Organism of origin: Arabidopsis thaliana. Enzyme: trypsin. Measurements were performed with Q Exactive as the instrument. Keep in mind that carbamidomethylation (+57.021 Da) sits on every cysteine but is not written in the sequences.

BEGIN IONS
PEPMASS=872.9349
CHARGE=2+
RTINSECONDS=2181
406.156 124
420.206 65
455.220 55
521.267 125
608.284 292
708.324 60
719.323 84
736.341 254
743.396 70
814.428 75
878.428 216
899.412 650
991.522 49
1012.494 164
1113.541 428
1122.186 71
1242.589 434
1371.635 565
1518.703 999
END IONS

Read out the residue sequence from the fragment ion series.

A precursor at m/z 872.9349 with charge 2+ means a neutral mass of 1743.855 Da.

We read the y series from the C-terminus, starting from water plus a proton (19.018):
y? 420.206: +401.188 = unidentified residues
y? 521.267: +101.061 = T
y? 608.284: +87.017 = S
y? 736.341: +128.057 = Q
y? 899.412: +163.071 = Y
y? 1012.494: +113.082 = L/I
y? 1113.541: +101.047 = T
y? 1242.589: +129.048 = E
y? 1371.635: +129.046 = E
y? 1518.703: +147.068 = F
How far from the last y ion to MH+? 226.16 = a mass that would fit L/I + L/I

Putting the steps together: <gap 226.16>FEETLYQST<gap 401.188>. This is not a full sequence. Read L as L or I.

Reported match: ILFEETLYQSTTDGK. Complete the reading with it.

IL weighs 226.168, for the gap of 226.16.
TDGK weighs 401.191, for the gap of 401.188.
Its calculated mass is 1743.857 Da, and the precursor gives 1743.855.

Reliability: very high, 99%
Marked peaks: 420.21 = y4+ | 521.27 = y5+ +T | 608.28 = y6+ +S | 736.34 = y7+ +Q | 899.41 = y8+ +Y | 1012.49 = y9+ +L | 1113.54 = y10+ +T | 1242.59 = y11+ +E | 1371.64 = y12+ +E | 1518.70 = y13+ +F | 719.32 = y7-NH3+ | 991.52 = b8-H2O+